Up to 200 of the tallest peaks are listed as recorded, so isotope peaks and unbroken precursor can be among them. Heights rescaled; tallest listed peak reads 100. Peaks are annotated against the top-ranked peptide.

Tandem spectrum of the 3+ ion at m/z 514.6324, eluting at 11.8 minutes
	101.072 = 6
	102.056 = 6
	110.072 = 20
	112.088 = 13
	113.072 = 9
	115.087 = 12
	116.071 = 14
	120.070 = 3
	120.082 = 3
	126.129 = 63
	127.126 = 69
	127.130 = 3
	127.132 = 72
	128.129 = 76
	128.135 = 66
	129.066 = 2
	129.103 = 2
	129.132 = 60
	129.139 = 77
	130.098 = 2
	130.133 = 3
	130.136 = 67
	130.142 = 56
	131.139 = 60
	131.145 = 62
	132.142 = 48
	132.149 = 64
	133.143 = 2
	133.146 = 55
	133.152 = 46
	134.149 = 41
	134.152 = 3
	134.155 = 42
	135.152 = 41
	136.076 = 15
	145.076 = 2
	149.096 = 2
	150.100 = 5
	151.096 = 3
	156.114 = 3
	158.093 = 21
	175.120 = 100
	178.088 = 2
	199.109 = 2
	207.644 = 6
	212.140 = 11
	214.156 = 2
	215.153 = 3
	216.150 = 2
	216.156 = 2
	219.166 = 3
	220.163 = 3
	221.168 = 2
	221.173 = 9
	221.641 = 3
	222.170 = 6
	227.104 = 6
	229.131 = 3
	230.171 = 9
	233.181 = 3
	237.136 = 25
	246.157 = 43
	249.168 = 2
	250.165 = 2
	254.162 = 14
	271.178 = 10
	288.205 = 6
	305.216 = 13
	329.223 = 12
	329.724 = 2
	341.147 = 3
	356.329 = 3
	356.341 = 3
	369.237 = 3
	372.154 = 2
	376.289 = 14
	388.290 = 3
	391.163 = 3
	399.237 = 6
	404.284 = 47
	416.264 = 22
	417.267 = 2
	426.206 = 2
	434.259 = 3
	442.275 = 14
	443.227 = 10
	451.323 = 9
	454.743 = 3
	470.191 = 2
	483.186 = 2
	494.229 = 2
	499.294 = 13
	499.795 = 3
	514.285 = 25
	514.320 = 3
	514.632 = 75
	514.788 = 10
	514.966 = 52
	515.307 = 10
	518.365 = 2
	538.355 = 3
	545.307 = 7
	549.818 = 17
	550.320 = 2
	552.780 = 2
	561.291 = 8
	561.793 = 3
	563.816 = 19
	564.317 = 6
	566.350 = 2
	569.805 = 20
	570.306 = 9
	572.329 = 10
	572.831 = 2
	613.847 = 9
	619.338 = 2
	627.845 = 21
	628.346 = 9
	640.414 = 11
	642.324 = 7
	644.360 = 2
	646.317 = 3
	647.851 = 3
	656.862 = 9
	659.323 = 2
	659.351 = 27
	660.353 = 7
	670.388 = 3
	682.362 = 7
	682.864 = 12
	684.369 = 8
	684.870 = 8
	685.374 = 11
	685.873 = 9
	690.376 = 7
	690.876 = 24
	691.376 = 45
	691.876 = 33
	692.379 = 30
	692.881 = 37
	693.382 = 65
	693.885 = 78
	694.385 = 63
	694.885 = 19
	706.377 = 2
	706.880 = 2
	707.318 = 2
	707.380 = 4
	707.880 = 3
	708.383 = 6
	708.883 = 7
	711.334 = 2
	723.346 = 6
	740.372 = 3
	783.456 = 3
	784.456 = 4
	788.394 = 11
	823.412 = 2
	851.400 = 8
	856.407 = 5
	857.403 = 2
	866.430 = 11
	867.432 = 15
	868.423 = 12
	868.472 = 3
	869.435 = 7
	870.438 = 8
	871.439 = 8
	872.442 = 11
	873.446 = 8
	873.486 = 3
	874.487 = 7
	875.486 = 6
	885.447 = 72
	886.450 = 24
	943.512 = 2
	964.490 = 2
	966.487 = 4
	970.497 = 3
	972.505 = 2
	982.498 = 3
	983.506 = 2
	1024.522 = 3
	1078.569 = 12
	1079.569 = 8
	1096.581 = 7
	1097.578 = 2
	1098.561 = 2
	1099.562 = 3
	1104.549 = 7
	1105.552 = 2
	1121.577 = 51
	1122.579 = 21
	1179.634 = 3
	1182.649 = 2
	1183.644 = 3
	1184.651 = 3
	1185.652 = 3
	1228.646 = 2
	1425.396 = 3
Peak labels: 175.12 y1, 288.21 y2, 416.26 y3, 545.31 y4, 659.35 y5, 788.39 y6, 885.45 y7, 443.23 y7++, 569.81 y9++, 404.28 b1, 329.22 b3++, 442.28 b5++, 499.29 b6++, 563.82 b7++, 627.85 b8++, 158.09 y1-NH3, 271.18 y2-NH3, 399.24 y3-NH3, 642.32 y5-NH3, 867.43 y7-H2O, 868.42 y7-NH3, 1024.52 y8-NH3, 1121.58 y9-NH3, 561.29 y9-NH3++, 640.41 b3-NH3, 369.24 b4-NH3++, 619.34 b8-NH3++, 376.29 a1, 514.63 parent+++, 199.11 int. PE-CO, 227.10 int. PE, 254.16 int. PR, 341.15 int. PEN, 372.15 int. NEQ, 470.19 int. PENE, 711.33 int. PENEQL, 723.35 int. PRPENE, 101.07 immonium Q, 102.06 immonium E, 112.09 immonium R-NH3, 305.22 cleaved tag, 126.13 reporter, 127.13 reporter, 127.13 reporter, 127.13 reporter, 128.13 reporter, 128.14 reporter, 129.13 reporter, 129.14 reporter, 130.13 reporter, 130.14 reporter, 130.14 reporter, 131.14 reporter, 131.15 reporter, 132.14 reporter, 132.15 reporter, 133.14 reporter, 133.15 reporter, 133.15 reporter, 134.15 reporter, 134.15 reporter, 134.16 reporter, 135.15 reporter, 329.72 b3++ isotope, 417.27 y3 isotope, 499.80 b6++ isotope, 514.97 parent+++ isotope, 561.79 y9-NH3++ isotope, 564.32 b7++ isotope, 570.31 y9++ isotope, 628.35 b8++ isotope, 660.35 y5 isotope, 886.45 y7 isotope, 1122.58 y9-NH3 isotope
Peptide call: [TMTpro]-VPRPENEQLR
Conf.: firm, 99%
Calculated mass: 1540.8646 Da
Cleavages seen: 8 of 9
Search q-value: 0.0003
Organism: Mus musculus
Measured neutral mass: 1540.875 Da

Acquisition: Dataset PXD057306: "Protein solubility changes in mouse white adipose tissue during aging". Sample organism: Mus musculus. The study examines how protein solubility (the insoluble proteome) changes in mouse white adipose tissue with aging. Soluble and insoluble tissue fractions were labeled with 18-plex TMT, pooled into one mix, and analyzed as a series of basic pH reverse phase fractions. Sample conditions: run type: fraction series; material: white adipose tissue; fraction: basic pH reverse phase fraction 19. The peptides result from digestion with trypsin. Mass spectrometer Q Exactive HF, fragmentation HCD.